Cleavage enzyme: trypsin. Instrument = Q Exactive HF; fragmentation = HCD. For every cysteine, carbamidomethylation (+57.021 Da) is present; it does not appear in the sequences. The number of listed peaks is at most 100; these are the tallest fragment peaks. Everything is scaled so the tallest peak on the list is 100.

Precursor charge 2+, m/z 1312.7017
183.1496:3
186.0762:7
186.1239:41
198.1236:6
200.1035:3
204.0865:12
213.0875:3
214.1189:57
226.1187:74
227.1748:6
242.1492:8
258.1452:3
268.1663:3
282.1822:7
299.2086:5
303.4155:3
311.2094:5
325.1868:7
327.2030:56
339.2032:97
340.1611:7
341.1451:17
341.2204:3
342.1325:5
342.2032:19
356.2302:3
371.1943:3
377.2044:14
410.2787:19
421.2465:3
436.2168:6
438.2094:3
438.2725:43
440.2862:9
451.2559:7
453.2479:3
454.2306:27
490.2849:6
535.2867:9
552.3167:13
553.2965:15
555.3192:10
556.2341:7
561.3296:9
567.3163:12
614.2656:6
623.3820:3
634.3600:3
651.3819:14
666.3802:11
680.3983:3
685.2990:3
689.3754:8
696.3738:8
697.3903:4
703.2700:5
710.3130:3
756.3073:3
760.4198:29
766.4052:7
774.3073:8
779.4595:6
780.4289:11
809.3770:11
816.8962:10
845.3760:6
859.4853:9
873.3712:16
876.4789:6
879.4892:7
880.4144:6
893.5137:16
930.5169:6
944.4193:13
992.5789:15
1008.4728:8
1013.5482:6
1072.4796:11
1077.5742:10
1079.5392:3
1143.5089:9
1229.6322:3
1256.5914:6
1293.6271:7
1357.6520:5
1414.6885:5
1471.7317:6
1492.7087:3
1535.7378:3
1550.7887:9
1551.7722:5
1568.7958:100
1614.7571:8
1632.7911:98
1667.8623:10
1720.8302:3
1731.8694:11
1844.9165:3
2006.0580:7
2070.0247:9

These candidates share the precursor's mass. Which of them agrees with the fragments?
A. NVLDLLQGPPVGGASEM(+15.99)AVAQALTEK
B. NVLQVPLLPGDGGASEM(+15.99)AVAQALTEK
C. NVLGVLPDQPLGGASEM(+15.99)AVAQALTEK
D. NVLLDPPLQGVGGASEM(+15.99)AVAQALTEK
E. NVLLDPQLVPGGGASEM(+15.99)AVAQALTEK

E = NVLLDPQLVPGGGASEM(+15.99)AVAQALTEK.

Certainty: very strong
What each peak is: 1568.80 y17-CH4SO | 1632.79 y17 | 339.20 PQL internal | 214.12 b2 | 327.20 b3 | 438.27 PQLV internal | 186.12 a2 | 760.42 y7 | 454.23 LDPQ internal | 342.20 LLD internal | 341.15 DPQ internal | 893.51 b8 | 992.58 b9 | 377.20 y3 | 1731.87 y18 | 780.43 b7 | 816.90 y17++ | 1667.86 y18-CH4SO | 1077.57 y10 | 555.32 b5 | 561.33 y5 | 859.49 y8 | 440.29 b4 | 2070.02 y21 | 1614.76 y17-H2O | 689.38 y6 | 242.15 AVA internal | 340.16 PGGGA internal | 2006.06 y21-CH4SO | 1293.63 y12 | 930.52 y9 | 490.28 y4 | 876.48 b8-NH3 | 1471.73 y16-CH4SO | 299.21 a3 | 1229.63 y12-CH4SO | 1535.74 y16 | 634.36 b6-H2O | 1844.92 y19 | 341.22 QLV internal | 258.15 y2-H2O